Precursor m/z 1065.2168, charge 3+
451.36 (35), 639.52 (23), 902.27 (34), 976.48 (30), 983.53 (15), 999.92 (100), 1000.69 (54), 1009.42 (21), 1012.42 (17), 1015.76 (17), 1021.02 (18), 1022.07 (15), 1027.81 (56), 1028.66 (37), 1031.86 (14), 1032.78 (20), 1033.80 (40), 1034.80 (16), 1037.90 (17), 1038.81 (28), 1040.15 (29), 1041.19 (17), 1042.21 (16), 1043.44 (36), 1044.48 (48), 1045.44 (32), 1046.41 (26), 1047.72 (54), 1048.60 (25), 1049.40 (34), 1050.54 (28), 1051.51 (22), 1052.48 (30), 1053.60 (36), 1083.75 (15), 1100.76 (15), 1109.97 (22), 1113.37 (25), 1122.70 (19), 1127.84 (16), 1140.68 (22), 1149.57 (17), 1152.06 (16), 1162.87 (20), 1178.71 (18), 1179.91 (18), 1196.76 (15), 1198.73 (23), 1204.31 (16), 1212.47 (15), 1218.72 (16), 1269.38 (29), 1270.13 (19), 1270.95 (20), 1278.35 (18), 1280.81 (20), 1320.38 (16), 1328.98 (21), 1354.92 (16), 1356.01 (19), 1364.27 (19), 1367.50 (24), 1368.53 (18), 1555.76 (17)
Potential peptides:
1) (+304.21)-EDSNILSFDSDGNQNILSSTLTSK(+304.21): 0.90
Modifications: a TMTpro tag on the N-terminus and a TMTpro tag on K24
Elemental formula: C123[13C]14H223N31[15N]4O51
Error: +0.1 ppm
Explained intensity: 19%
Bonds covered: 6 of 23
From protein: Bridge-like lipid transfer protein family member 3B (BLTP3B, A0JNW5)
Protein positions: 1015-1038
Peaks accounted for: 451.36 y1, 639.52 y3, 976.48 b6, 1027.81 b16++ or y7, 1100.76 y18-H2O++, 1109.97 y18++, 1122.70 y8-H2O, 1127.84 b18++, 1140.68 y8, 1269.38 b21-H2O++, 1278.35 b21++, 1328.98 b22++

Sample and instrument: Sample species: Homo sapiens. Sample conditions: strain: HEK293T; material: cultured cells; extract: AHA-labelled newly synthesized proteins, streptavidin enrichment. Digestion of the proteins employed trypsin. The instrument was Orbitrap Fusion Lumos, and the fragmentation method was CID. Fragments were measured at unit resolution, so match them within 0.5 m/z.